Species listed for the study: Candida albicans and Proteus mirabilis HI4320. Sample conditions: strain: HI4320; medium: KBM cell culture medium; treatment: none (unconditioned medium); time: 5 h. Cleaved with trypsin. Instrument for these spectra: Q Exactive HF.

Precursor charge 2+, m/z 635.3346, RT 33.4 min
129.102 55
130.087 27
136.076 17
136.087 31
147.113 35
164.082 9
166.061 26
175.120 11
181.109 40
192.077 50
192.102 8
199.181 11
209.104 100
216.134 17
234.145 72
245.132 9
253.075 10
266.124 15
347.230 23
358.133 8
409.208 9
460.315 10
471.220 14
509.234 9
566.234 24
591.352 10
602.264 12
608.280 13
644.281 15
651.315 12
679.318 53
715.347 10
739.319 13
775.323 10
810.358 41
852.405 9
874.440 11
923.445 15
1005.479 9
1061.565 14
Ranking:
* AHGGENIMIISK, secure
Modified residues: none; Monoisotopic mass: 1268.6547 Da; Precursor mass error: -0.0 ppm; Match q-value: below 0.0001; Organism: Proteus mirabilis; Neutral mass: 1268.655 Da
Explained peaks: [(147.113, "y1"), (234.145, "y2"), (347.230, "y3"), (460.315, "y4"), (591.352, "y5"), (1061.565, "y10"), (209.104, "b2"), (266.124, "b3"), (566.234, "b6"), (679.318, "b7"), (810.358, "b8"), (923.445, "b9"), (129.102, "y1-H2O"), (130.087, "y1-NH3"), (216.134, "y2-H2O"), (181.109, "a2"), (245.132, "int. IM"), (358.133, "int. GGEN")]